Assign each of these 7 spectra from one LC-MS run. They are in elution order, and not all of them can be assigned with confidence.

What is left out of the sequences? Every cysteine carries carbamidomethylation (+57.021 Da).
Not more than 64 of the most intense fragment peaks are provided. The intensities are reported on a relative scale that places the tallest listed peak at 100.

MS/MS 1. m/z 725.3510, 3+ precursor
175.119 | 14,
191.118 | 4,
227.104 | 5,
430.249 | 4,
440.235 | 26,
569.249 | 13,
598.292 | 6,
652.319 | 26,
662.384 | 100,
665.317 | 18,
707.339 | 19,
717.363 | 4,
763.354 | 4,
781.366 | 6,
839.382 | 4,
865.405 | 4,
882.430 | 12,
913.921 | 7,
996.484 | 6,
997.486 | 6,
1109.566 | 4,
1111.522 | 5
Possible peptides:
* AFKPEQM(ox)SEISKEPDHQR at M+1 (prob. 0.85)
Share of listed intensity explained: 36%
Protein: Proline dehydrogenase (DPMN_012428, A0A9D4N3E8)
Organism: Dreissena polymorpha
Observed mass: 2173.031 Da (M+1 peak)
Assignments: 175.12 [y1 +R], 440.24 [y3 +HQ], 652.32 [y5 +PD], 781.37 [y6 +E], 996.48 [y8 +SK], 1109.57 [y9 +I], 865.41 [y14^2], 913.92 [y15^2 +P], 763.35 [y6-H2O], 191.12 [a2], 997.49 [y8 isotope]

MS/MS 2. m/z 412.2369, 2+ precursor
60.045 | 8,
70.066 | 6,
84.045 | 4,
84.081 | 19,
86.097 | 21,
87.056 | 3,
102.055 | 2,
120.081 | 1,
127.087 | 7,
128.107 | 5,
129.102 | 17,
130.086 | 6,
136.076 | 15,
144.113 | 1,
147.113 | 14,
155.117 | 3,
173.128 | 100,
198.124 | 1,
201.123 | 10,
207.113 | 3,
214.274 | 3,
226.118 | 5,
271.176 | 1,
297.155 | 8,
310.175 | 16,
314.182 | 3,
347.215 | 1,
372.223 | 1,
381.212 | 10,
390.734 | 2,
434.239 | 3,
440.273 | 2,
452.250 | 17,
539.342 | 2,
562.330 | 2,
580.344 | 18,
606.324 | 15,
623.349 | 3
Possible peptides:
* (carb)-SIKAAYK (prob. 0.45)
* SIK(carb)AAYK (prob. 0.40)
Observed mass: 822.459 Da
Assignments for the leading candidate: 147.11 [y1 +K], 310.18 [y2 +Y], 381.21 [y3 +A], 452.25 [y4 +A], 580.34 [y5 +K], 347.22 [y6^2 +I], 372.22 [b3 +(carb)-SIK], 129.10 [y1-H2O], 130.09 [y1-NH3], 434.24 [y4-H2O], 226.12 [b2-H2O], 271.18 [int(KAA)], 60.05 [immonium S], 84.08 [immonium K-NH3], 86.10 [immonium L/I], 136.08 [immonium Y]

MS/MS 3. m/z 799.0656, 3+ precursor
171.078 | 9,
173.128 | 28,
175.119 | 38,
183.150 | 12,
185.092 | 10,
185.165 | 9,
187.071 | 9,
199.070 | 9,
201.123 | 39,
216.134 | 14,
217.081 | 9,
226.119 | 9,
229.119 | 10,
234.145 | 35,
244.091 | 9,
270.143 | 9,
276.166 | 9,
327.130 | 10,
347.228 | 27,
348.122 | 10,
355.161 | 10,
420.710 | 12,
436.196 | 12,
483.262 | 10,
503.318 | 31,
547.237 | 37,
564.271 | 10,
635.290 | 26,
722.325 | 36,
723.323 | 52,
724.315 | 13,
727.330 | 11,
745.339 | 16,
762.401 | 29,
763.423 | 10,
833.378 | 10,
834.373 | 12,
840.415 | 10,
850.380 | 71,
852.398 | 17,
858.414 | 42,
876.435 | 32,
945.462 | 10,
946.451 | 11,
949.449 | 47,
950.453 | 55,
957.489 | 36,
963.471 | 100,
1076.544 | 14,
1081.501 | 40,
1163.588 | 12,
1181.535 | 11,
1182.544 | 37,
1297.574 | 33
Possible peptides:
* SKESDPTLVTSSSLSNGSN(deam)GVLSK (prob. 0.95)
Precursor error: -0.5 ppm
Share of listed intensity explained: 39%
Protein: DH domain-containing protein (DPMN_124233, A0A9D4JS03)
Organism: Dreissena polymorpha
Observed mass: 2394.175 Da
Assignments: 234.15 [y2 +SK], 347.23 [y3 +L], 503.32 [y5 +GV], 762.40 [y8 +GSN(deam)], 876.44 [y9 +N], 963.47 [y10 +S], 1076.54 [y11 +L], 1163.59 [y12 +S], 216.13 [b2 +SK], 547.24 [b5 +ESD], 745.34 [b7 +PT], 858.41 [b8 +L], 957.49 [b9 +V], 945.46 [y10-H2O], 946.45 [y10-NH3], 727.33 [b7-H2O], 840.42 [b8-H2O], 420.71 [b8-H2O^2]

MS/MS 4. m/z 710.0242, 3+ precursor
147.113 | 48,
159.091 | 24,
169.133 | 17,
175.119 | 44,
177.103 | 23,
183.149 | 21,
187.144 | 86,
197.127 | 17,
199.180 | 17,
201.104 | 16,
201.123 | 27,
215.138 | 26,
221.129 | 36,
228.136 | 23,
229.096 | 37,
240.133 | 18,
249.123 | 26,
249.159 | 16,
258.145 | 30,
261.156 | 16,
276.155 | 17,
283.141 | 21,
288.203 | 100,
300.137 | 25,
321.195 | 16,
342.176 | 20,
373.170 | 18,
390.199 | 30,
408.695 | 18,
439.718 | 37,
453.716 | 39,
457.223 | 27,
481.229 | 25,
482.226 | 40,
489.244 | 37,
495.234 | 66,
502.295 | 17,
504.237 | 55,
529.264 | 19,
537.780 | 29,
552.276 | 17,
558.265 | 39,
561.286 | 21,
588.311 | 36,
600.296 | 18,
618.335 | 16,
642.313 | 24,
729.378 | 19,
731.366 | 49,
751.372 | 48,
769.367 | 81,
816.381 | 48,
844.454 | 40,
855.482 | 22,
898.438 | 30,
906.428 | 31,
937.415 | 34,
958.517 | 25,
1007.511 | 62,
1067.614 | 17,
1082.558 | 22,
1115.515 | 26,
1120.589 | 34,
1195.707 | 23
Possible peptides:
* KGFHSCVPMALFYVNNNK at M+2 (prob. 0.90)
Share of listed intensity explained: 20%
Protein: Uncharacterized protein (DPMN_159604, A0A9D4IQV8)
Organism: Dreissena polymorpha
Observed mass: 2127.051 Da (M+2 peak)
Assignments: 147.11 [y1 +K], 261.16 [y2 +N], 489.24 [y4 +NN], 588.31 [y5 +V], 751.37 [y6 +Y], 898.44 [y7 +F], 1082.56 [y9 +AL], 816.38 [b7], 408.70 [b7^2], 457.22 [b8^2 +P], 1115.52 [b10 +MA], 558.27 [b10^2]

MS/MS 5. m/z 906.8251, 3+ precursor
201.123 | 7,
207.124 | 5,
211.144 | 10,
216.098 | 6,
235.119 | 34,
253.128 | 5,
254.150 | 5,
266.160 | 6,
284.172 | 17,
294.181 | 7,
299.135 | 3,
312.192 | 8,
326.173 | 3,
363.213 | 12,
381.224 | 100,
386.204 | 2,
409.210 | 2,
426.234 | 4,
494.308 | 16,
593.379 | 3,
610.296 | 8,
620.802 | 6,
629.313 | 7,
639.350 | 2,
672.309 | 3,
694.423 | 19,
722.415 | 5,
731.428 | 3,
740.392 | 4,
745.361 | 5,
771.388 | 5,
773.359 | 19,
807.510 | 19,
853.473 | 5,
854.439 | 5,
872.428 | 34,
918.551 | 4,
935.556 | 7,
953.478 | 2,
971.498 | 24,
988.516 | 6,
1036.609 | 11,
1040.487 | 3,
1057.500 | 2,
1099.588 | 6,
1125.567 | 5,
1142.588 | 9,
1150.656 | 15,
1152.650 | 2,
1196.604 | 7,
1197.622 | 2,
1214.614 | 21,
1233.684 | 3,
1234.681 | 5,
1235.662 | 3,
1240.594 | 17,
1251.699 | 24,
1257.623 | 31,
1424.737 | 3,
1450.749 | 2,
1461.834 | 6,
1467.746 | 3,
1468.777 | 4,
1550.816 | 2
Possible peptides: no reliable match
Observed mass: 2717.453 Da

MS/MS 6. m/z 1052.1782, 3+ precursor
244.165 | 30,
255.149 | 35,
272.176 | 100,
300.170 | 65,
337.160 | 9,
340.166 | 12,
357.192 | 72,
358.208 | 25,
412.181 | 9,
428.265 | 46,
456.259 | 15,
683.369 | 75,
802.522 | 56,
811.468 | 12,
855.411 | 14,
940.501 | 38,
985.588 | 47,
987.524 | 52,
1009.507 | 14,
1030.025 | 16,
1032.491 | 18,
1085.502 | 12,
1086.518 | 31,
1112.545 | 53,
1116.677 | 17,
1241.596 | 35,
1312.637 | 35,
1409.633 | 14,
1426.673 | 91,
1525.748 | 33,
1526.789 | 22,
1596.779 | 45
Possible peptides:
* WLGVVDNTVEDDTLAVNAEGDEKPVENPK at M+1 (prob. 0.80)
* WLGVVDN(deam)TVEDDTLAVNAEGDEKPVENPK (prob. 0.15)
Protein: BSD domain-containing protein (DPMN_044294, A0A9D4D206)
Organism: Dreissena polymorpha
Observed mass: 3153.513 Da (M+1 peak)
Assignments for the leading candidate: 244.17 [y2 +PK], 358.21 [y3 +N], 683.37 [y6 +PVE], 811.47 [y7 +K], 940.50 [y8 +E], 1112.55 [y10 +GD], 1241.60 [y11 +E], 1312.64 [y12 +A], 1426.67 [y13 +N], 1525.75 [y14 +V], 1596.78 [y15 +A], 1085.50 [y20^2], 300.17 [b2 +WL], 357.19 [b3 +G], 456.26 [b4 +V], 1409.63 [y13-NH3], 272.18 [a2], 428.27 [a4]

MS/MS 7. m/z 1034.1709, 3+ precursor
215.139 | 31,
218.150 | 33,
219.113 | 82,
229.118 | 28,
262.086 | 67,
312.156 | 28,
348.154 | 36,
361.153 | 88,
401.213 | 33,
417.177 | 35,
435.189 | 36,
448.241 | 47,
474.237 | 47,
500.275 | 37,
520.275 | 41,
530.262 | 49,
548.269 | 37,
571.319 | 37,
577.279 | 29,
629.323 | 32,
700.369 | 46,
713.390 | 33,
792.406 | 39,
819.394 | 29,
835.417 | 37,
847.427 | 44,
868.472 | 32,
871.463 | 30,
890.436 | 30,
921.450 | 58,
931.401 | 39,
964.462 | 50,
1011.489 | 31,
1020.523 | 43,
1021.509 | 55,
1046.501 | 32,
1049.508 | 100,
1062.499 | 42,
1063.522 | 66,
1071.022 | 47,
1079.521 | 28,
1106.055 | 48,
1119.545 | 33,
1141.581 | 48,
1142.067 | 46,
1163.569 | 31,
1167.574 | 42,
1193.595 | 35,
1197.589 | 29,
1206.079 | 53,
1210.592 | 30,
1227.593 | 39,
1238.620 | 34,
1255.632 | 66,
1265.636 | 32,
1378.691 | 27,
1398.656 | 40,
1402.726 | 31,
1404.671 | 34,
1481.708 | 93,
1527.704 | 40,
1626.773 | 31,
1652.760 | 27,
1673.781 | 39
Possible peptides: not identified
Observed mass: 3099.491 Da

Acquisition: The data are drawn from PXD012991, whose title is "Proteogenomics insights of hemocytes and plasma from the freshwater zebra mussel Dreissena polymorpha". Sample origin: Dreissena polymorpha. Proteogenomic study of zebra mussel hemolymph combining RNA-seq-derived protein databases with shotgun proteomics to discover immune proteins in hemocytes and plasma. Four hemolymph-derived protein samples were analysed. Protease: trypsin. Which instrument? Q Exactive.